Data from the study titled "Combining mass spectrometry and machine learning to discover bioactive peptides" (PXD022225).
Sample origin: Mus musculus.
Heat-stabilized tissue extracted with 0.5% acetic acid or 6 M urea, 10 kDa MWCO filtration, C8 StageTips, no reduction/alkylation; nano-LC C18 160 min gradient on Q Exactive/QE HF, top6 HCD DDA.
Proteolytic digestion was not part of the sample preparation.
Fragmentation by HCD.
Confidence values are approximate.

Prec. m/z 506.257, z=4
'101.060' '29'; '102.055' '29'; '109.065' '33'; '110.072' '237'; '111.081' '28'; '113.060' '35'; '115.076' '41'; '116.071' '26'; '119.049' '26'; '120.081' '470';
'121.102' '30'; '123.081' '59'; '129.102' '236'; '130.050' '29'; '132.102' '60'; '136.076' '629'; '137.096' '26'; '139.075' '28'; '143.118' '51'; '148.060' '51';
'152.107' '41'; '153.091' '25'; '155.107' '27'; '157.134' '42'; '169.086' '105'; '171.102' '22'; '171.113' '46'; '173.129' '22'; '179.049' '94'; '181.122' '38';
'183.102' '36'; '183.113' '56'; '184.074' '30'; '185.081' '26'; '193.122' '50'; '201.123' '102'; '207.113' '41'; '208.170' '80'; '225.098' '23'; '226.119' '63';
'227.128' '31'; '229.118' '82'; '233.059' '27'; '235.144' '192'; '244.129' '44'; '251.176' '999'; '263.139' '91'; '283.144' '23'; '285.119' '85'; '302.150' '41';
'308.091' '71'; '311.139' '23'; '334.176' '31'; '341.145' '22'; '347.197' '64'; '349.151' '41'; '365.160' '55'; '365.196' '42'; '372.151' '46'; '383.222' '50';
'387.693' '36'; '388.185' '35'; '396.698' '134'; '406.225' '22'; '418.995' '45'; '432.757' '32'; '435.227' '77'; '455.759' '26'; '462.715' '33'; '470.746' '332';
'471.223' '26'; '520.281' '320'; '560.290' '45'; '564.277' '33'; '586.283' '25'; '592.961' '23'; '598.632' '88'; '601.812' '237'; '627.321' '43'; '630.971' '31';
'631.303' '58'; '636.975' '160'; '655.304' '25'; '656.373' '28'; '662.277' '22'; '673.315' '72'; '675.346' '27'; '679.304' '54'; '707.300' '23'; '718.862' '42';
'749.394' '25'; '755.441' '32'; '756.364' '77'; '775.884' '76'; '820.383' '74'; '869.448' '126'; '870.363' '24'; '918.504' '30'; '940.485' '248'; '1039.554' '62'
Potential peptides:
* LDDKNSFYVALERVSHE (99%)
Theoretical neutral mass: 2020.9854 Da
Cleavages seen: 16 of 16
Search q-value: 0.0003
Protein match: Guanine nucleotide exchange factor MSS4 (Rabif, Q91X96)
Residues: 107-123
Taxon: Mus musculus
Ions assigned: imm(Y) = 136.076, imm(F) = 120.081, y8^2 = 470.746, y9^2 = 520.281, y8 = 940.485, y10^2 = 601.812, imm(H) = 110.072, int. YV-CO = 235.144, y16^3 = 636.975, y7 = 869.448, a2 = 201.123, int. YV = 263.139, y15^3 = 598.632, y2 = 285.119, b2 = 229.118, y6 = 756.364, y7^2 = 435.227, y13^2 = 775.884, b7 = 820.383, b6 = 673.315, y9 = 1039.554, y1 = 148.060, int. VA-CO = 143.118, int. VA = 171.113, y3 = 372.151, y14^3 = 560.290, int. DK = 244.129, y5 = 627.321, y12^2 = 718.862, int. NSF = 349.151, int. YVA = 334.176, y1-H2O = 130.050, imm(E) = 102.055, y11^2 = 675.346, y4 = 471.223, b5 = 586.283, b6-H2O = 655.304, int. SH = 225.098, int. FY = 311.139, int. FY-CO = 283.144